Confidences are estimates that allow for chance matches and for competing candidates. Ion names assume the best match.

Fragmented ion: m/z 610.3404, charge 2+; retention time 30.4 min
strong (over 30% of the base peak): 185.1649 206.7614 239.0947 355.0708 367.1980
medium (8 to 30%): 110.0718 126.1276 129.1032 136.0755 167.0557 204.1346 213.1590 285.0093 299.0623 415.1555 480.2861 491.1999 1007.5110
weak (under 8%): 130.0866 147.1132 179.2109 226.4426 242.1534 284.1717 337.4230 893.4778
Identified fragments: 147.11 is y1 +K | 204.13 is y2 +G | 367.20 is y3 +Y | 480.29 is y4 +L | 893.48 is y8 | 1007.51 is y9 +N | 213.16 is b2 +VI | 129.10 is y1-H2O | 130.09 is y1-NH3 | 185.16 is a2 | 415.16 is internal NNAD | 136.08 is imm. Y
Proposed peptide: VINNADLLYGK
Estimated confidence: 99%
PTMs: none
Formula: C55H90N14O17
Theoretical neutral mass: 1218.6608 Da
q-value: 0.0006
Protein: Sulfhydrogenase 1 subunit alpha (hydA, E7FI44)
Protein's organism: Pyrococcus furiosus
Measured neutral mass: 1218.666 Da
Residues whose order the peaks leave open: V1-I2, N4-L7

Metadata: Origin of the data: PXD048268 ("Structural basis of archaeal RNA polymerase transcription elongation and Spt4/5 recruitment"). Origin (species): Pyrococcus furiosus. The sample: strain: HisOnly; material: His-tag affinity eluate from cell lysate; genotype: plasmid expressing 6xHis-tag only; treatment: pulldown bait: His-tag only (control); time: 12 hours growth; medium: half-strength SME with yeast extract, peptone, pyruvate; setting: 95 °C, anaerobic. Enzymatic digestion was performed using trypsin. Acquisition was done on Q Exactive HF.